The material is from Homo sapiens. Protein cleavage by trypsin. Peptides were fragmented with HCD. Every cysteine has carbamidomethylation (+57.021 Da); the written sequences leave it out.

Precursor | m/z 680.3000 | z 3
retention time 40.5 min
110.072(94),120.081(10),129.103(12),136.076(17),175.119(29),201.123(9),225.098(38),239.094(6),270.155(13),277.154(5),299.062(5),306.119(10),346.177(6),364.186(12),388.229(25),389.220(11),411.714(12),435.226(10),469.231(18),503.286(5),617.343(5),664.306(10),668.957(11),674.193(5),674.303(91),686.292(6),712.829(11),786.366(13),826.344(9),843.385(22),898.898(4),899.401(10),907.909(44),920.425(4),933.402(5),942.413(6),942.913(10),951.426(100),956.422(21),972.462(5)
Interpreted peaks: {"y1 +R": 175.119, "y3 +VN": 388.229, "y6++ +RYD": 411.714, "y7++ +N(deam)": 469.231, "y11++": 712.829, "y12++ +F": 786.366, "y13++ +N": 843.385, "y14++ +E": 907.909, "y15++ +S": 951.426, "b2 +HS": 225.098, "b6": 686.292, "b13++": 826.344, "y7-NH3": 920.425, "y14-H2O++": 898.898, "y14-NH3++": 899.401, "y15-H2O++": 942.413, "y15-NH3++": 942.913, "prec-H2O+++": 674.303, "immonium H": 110.072, "immonium F": 120.081, "immonium Y": 136.076}
Assignment: HSENFAWTEN(deam)RYDVNR, fairly high, 90%
PTMs: deamidation on N10
Precursor error: -7.2 ppm
Bond coverage: 10 of 15
Protein: Vasculin (GPBP1, Q86WP2)
Residues: 29-44
Neutral mass: 2037.878 Da
Order not shown by the fragments: W7-E9, R11-D13, V14-N15